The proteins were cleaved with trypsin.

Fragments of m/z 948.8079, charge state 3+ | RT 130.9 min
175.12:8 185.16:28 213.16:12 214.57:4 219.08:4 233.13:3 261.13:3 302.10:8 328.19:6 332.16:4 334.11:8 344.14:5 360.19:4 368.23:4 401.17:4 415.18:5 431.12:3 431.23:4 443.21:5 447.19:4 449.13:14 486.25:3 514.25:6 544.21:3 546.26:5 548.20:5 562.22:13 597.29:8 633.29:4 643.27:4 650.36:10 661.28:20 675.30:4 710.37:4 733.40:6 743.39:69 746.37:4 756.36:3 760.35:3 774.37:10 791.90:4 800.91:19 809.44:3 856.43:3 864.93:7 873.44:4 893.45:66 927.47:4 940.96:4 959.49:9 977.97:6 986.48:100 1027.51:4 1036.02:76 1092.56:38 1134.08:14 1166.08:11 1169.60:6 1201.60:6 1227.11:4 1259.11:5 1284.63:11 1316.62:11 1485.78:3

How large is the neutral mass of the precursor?
2843.402 Da [(m/z − 1.00728) × 3].

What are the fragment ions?
175.12	y1
733.40	y6
959.49	y8
650.36	y11²⁺
1485.78	y13
743.39	y13²⁺
800.91	y14²⁺
864.93	y15²⁺
893.45	y16²⁺
986.48	y17²⁺
1036.02	y18²⁺
1092.56	y19²⁺
1166.08	y20²⁺
1201.60	y21²⁺
1259.11	y22²⁺
1316.62	y23²⁺
213.16	b2
328.19	b3
443.21	b4
514.25	b5
661.28	b6
774.37	b7
873.44	b8
368.23	y3-NH3
791.90	y14-H2O²⁺
856.43	y15-NH3²⁺
977.97	y17-NH3²⁺
1027.51	y18-NH3²⁺
1134.08	y20-CH4SO²⁺
1169.60	y21-CH4SO²⁺
1227.11	y22-CH4SO²⁺
1284.63	y23-CH4SO²⁺
597.29	b6-CH4SO
643.27	b6-H2O
710.37	b7-CH4SO
756.36	b7-H2O
809.44	b8-CH4SO
185.16	a2
486.25	a5
633.29	a6
746.37	a7
927.47	p-CH4SO³⁺
219.08	internal AM[Oxidation]
233.13	internal M[Oxidation]I-CO
261.13	internal M[Oxidation]I
302.10	internal DDA
332.16	internal AM[Oxidation]I
334.11	internal DAM[Oxidation]
344.14	internal LDD
360.19	internal M[Oxidation]IV
415.18	internal LDDA
431.23	internal AM[Oxidation]IV
447.19	internal DAM[Oxidation]I
449.13	internal DDAM[Oxidation]

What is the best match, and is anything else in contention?
VLDDAM[Oxidation]IVWGQN[Deamidated]GEALRPEQGYPIR (prob. 99%)

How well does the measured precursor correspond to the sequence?
A theoretical m/z of 948.8044 puts the error at +3.7 ppm.

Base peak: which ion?
m/z 986.48 = y17²⁺; the last 17 residues (WGQNGEALRPEQGYPIR), charge 2+.

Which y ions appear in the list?
y1, y6, y8, y11, y13, y14, y15, y16, y17, y18, y19, y20, y21, y22 and y23.